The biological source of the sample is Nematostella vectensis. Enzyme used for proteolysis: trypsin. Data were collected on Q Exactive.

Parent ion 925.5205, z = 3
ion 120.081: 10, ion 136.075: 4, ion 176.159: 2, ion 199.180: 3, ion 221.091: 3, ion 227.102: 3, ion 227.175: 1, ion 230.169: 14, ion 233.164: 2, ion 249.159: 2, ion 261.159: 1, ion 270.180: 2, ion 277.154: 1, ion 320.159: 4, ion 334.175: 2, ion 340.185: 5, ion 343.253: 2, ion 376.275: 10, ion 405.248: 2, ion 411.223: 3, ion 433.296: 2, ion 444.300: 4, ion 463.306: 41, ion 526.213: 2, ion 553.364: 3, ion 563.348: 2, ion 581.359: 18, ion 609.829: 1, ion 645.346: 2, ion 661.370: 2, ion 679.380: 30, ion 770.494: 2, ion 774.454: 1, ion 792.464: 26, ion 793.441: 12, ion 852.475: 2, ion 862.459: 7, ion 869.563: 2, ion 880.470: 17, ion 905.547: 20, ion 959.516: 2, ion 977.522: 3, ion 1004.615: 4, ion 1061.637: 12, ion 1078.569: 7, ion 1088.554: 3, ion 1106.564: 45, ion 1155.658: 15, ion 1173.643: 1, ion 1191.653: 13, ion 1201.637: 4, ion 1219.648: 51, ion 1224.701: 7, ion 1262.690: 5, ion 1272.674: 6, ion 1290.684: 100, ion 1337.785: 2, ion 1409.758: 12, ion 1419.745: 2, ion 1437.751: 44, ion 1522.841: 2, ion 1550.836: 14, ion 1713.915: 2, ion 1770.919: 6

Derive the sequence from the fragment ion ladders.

The precursor ion (m/z 925.5205, charge 3+) has a neutral mass of 2773.540 Da.

In the y series, reading runs from the C-terminus and begins at water plus a proton (19.018):
y1 376.275: +357.257 = K(+229.16)
y2 463.306: +87.031 = S
y4 679.380: +216.074 = perhaps D + T, or E + S (order unknown)
y5 792.464: +113.084 = L/I
y6 905.547: +113.083 = L/I
y7 1004.615: +99.068 = V
y8 1061.637: +57.022 = G
y9 1224.701: +163.064 = Y
y10 1337.785: +113.084 = L/I
What is left from the last y ion to MH+: 1436.76 = residues left unassigned

b ladder, read from the N-terminal end, beginning with a proton (1.007):
b1 343.253: +342.246 = L/I with the terminal +229.16
b2 444.300: +101.047 = T
b3 581.359: +137.059 = H
b5 793.441: +212.082 = perhaps D + P (order unknown)
b6 880.470: +87.029 = S
b7 977.522: +97.052 = P
b8 1106.564: +129.042 = E
b9 1219.648: +113.084 = L/I
b10 1290.684: +71.036 = A
b11 1437.751: +147.067 = F
b12 1550.836: +113.085 = L/I
b14 1770.919: +220.083 = perhaps G + Y (order unknown)

These singly charged ions give only part of the sequence: [TMT6plex]-LTH<gap 212.082>SPELAFLYGVLL<gap 216.074>SK[TMT6plex]. L is written for L/I.

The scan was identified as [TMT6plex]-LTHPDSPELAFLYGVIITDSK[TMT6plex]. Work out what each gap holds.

PD weighs 212.080, for the gap of 212.082.
TD weighs 216.075, for the gap of 216.074.
The whole peptide comes to 2773.531 Da, against 2773.540 measured.

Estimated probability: 0.99
Peaks accounted for:
- 1290.684: b10
- 1219.648: b9
- 1106.564: b8
- 1437.751: b11
- 463.306: y2
- 679.380: y4
- 792.464: y5
- 905.547: y6
- 581.359: b3
- 880.470: b6
- 230.169: tag ion
- 1550.836: b12
- 1191.653: a9
- 793.441: b5
- 1409.758: a11
- 1061.637: y8
- 120.081: Imm-F
- 376.275: y1
- 1078.569: a8
- 1224.701: y9
- 862.459: b6-18
- 1272.674: b10-18
- 1770.919: b14
- 1262.690: a10
- 340.185: int(PEL)
- 136.075: Imm-Y
- 444.300: b2
- 1201.637: b9-18
- 1004.615: y7
- 320.159: int(YGV)
- 227.102: int(PE)
- 411.223: int(PELA)
- 553.364: a3
- 221.091: int(YG)
- 199.180: int(II-28)
- 977.522: b7
- 1088.554: b8-18
- 1522.841: a12
- 959.516: b7-18
- 270.180: int(GVI)
- 1419.745: b11-18
- 334.175: int(LYG)
- 343.253: b1
- 526.213: int(PDSPE)
- 852.475: a6
- 233.164: int(FL-28)
- 1337.785: y10
- 661.370: y4-18
- 249.159: int(LY-28)
- 563.348: b3-18
- 227.175: int(II)
- 277.154: int(LY)
- 774.454: y5-18
- 261.159: int(FL)